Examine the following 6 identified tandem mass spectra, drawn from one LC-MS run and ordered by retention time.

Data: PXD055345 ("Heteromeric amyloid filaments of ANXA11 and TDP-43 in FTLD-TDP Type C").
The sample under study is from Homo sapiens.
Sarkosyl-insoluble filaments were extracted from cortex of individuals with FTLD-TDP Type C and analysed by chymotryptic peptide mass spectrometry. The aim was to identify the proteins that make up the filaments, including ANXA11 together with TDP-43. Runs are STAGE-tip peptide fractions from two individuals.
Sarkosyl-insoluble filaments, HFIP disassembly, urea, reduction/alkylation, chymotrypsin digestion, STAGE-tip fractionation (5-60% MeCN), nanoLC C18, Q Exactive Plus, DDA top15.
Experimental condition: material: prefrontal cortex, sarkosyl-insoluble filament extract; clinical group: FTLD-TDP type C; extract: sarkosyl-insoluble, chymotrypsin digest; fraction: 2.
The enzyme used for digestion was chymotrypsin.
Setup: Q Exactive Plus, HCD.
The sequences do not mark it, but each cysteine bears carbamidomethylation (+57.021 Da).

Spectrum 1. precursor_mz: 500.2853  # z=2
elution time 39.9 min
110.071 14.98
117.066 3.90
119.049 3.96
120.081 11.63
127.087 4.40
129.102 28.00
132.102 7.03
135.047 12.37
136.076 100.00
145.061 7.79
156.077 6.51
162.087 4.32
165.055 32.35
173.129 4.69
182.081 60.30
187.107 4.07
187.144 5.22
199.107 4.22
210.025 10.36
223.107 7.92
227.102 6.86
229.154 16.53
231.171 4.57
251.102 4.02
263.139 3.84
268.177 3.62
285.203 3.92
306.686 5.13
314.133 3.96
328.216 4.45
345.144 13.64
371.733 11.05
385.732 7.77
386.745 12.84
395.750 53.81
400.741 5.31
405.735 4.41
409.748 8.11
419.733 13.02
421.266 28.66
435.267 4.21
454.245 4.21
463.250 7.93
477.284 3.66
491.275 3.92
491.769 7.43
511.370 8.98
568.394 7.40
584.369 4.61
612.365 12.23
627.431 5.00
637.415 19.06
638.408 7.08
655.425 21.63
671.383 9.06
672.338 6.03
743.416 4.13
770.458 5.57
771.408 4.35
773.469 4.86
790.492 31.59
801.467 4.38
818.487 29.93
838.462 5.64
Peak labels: {"y1 +Y": 182.081, "y2 +Y": 345.144, "b2 +KR": 285.203, "b4 +IL": 511.370, "b5 +G": 568.394, "b6 +S": 655.425, "b6++": 328.216, "b7 +Y": 818.487, "b7++": 409.748, "b2-NH3": 268.177, "b6-H2O": 637.415, "b7-NH3": 801.467, "b7-H2O++": 400.741, "a6": 627.431, "a7": 790.492, "prec-H2O++": 491.275, "prec-NH3++": 491.769, "internal-GS-CO": 117.066, "internal-GS": 145.061, "internal-SY-CO": 223.107, "internal-SY": 251.102, "imm. Y": 136.076}
Sequence: KRILGSYY [firm]

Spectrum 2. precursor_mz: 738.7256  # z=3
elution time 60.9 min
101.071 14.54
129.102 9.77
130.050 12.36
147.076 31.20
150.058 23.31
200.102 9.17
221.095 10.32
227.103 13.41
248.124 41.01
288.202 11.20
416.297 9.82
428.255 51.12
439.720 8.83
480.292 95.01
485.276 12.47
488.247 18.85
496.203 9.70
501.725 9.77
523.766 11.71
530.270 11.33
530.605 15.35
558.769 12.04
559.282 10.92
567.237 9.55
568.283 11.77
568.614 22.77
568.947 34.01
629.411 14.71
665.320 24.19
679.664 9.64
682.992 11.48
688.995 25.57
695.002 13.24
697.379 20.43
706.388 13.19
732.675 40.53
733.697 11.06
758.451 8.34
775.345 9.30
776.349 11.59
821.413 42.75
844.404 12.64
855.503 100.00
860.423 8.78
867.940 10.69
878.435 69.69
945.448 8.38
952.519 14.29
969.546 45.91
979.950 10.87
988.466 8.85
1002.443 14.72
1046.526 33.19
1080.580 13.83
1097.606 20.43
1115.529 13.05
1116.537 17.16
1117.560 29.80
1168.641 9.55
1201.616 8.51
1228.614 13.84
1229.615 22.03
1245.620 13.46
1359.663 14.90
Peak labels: {"y2 +RL": 288.202, "y3 +K": 416.297, "y5 +NV": 629.411, "y6 +E": 758.451, "y7 +P": 855.503, "y7++": 428.255, "y8 +N": 969.546, "y8++": 485.276, "y9 +Q": 1097.606, "y10 +A": 1168.641, "y13++ +GPA": 697.379, "y16++ +PED": 867.940, "b4": 480.292, "b6 +PE": 706.388, "b7 +D": 821.413, "b8 +G": 878.435, "b8++": 439.720, "b9++ +P": 488.247, "b10 +A": 1046.526, "b10++": 523.766, "b11 +A": 1117.560, "b11++": 559.282, "b12 +Q": 1245.620, "b13 +N": 1359.663, "y8-NH3": 952.519, "y9-NH3": 1080.580, "b8-H2O": 860.423, "internal-AQ": 200.102, "internal-PE": 227.103, "internal-PEDGP": 496.203, "internal-PEDGPA": 567.237, "imm. Q": 101.071}
Sequence: (pyro)-QRVIPEDGPAAQNPENVKRL [firm]

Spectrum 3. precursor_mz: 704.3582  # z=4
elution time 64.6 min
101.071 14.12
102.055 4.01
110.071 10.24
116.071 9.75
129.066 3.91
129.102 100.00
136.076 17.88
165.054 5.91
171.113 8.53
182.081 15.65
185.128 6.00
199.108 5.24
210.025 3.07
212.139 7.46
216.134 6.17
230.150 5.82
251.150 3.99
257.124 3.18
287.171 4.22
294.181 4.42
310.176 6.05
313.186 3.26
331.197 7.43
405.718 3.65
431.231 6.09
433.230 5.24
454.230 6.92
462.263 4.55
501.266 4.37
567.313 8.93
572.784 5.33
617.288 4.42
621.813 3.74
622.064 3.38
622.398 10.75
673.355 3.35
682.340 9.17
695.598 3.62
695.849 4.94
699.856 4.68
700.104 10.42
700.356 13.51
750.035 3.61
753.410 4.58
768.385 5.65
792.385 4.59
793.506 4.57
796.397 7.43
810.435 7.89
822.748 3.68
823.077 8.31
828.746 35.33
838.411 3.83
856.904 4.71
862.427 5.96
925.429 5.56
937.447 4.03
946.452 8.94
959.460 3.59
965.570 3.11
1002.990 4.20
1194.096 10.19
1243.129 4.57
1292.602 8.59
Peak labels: {"y1 +Y": 182.081, "y2 +K": 310.176, "y3++ +S": 199.108, "y4 +G": 454.230, "y5 +I": 567.313, "y6 +D": 682.340, "y7 +K": 810.435, "y7++": 405.718, "y8++ +I": 462.263, "y15++": 792.385, "y16++ +E": 856.904, "y17++ +H": 925.429, "y17+++": 617.288, "y22++": 1194.096, "y22+++": 796.397, "y23+++ +P": 828.746, "y23++++": 621.813, "y24+++ +T": 862.427, "b2 +KT": 230.150, "b3 +T": 331.197, "b7": 753.410, "b9 +VL": 965.570, "b12++ +HEN": 673.355, "b16++": 838.411, "b18++ +SE": 946.452, "b19++ +I": 1002.990, "b21+++ +KD": 750.035, "b2-H2O": 212.139, "b3-H2O": 313.186, "b18-H2O++": 937.447, "prec-H2O++++": 699.856, "prec-NH3++++": 700.104, "internal-IG": 171.113, "internal-SK": 216.134, "internal-LH": 251.150, "internal-PPV": 294.181, "imm. E": 102.055, "imm. H": 110.071, "imm. Y": 136.076, "y23++++ M+1": 622.064, "prec-NH3++++ M+1": 700.356}
Sequence: KTTPPVEVLHENESGGSEIKDIGSKY [firm]

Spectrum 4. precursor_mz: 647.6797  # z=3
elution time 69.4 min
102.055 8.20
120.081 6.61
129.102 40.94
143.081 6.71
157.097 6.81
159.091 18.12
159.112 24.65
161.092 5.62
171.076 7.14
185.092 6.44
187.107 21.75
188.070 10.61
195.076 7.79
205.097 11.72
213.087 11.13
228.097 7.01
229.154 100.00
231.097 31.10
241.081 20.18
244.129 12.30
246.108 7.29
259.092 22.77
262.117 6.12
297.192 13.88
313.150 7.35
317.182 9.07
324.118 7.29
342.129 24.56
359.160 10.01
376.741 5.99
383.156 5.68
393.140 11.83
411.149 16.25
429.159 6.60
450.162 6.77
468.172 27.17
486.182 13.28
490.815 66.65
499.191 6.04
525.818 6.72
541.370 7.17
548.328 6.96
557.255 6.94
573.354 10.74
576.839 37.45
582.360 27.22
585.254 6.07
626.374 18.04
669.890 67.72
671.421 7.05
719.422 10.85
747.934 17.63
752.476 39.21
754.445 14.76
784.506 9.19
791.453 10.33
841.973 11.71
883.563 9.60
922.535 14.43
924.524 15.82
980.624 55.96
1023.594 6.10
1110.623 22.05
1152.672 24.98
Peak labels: {"y2 +PL": 229.154, "y6": 671.421, "y7 +L": 784.506, "y8 +V": 883.563, "y9 +P": 980.624, "y9++": 490.815, "y10++ +D": 548.328, "y11 +G": 1152.672, "y11++": 576.839, "y12++ +V": 626.374, "y13++ +S": 669.890, "y14++ +V": 719.422, "y15++ +G": 747.934, "y16++ +S": 791.453, "y17++ +T": 841.973, "b2 +EE": 259.092, "b2-H2O": 241.081, "b3-H2O": 342.129, "b4-H2O": 429.159, "b5-H2O": 486.182, "b6-H2O": 585.254, "a1": 102.055, "a2": 231.097, "internal-GV-CO": 129.102, "internal-GV": 157.097, "internal-VS-CO": 159.112, "internal-DP-CO": 185.092, "internal-VS": 187.107, "internal-DP": 213.087, "internal-TSG-H2O": 228.097, "internal-SGV": 244.129, "internal-TSG": 246.108}
Sequence: EETSGVSVGDPVLRTGKPL [firm]

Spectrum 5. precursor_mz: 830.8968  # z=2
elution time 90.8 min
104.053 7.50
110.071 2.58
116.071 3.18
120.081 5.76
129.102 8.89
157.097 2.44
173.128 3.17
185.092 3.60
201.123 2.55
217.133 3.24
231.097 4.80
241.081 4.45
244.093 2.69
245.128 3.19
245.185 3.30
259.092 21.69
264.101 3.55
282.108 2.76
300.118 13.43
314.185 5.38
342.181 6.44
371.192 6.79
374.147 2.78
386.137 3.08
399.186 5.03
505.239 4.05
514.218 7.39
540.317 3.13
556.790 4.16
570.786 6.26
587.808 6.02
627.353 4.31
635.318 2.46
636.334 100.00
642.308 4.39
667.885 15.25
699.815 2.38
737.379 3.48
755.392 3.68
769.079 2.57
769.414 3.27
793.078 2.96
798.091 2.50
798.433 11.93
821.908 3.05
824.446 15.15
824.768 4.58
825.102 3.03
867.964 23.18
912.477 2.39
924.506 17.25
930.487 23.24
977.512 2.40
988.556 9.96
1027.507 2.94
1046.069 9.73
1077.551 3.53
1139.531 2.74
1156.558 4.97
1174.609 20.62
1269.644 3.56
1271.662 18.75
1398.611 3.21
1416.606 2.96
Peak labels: {"y2 +IL": 245.185, "y8": 930.487, "y9 +F": 1077.551, "y10 +P": 1174.609, "y10++": 587.808, "y11 +P": 1271.662, "y11++": 636.334, "b2 +EE": 259.092, "b12": 1416.606, "y8-H2O": 912.477, "b2-H2O": 241.081, "a2": 231.097, "internal-SI-CO": 173.128, "internal-SI": 201.123, "internal-PF-CO": 217.133, "internal-PF": 245.128, "internal-PPF": 342.181, "imm. M": 104.053, "imm. F": 120.081}
Sequence: EEMPPFPERESSIL [good]

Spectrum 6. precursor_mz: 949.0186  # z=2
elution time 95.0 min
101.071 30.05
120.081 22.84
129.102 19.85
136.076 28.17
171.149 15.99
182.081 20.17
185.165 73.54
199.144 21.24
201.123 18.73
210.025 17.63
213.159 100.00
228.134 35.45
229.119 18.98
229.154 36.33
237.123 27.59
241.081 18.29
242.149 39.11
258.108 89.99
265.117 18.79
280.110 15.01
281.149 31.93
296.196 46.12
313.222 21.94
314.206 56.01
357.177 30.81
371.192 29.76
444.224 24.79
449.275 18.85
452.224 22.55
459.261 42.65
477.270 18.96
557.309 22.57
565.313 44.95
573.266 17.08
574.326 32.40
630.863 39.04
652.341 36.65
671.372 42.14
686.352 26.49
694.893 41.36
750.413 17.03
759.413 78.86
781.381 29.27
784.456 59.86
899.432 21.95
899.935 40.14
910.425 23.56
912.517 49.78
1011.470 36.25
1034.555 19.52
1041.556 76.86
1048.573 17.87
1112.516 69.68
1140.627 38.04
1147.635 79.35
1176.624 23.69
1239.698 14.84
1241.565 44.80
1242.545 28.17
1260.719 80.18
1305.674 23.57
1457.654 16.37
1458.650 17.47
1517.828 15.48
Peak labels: {"y1 +Y": 182.081, "y2 +V": 281.149, "b2 +IV": 213.159, "b3 +T": 314.206, "b4 +Y": 477.270, "b5 +P": 574.326, "b10": 1034.555, "b11 +L": 1147.635, "b12 +L": 1260.719, "b12++": 630.863, "b13++ +Q": 694.893, "b14 +E": 1517.828, "b14++": 759.413, "b3-H2O": 296.196, "b4-H2O": 459.261, "b11-H2O++": 565.313, "a2": 185.165, "a4": 449.275, "internal-QEV": 357.177, "internal-LQE": 371.192, "imm. Q": 101.071, "imm. Y": 136.076}
Sequence: IVTYPKSGTSLLQEVVY [firm]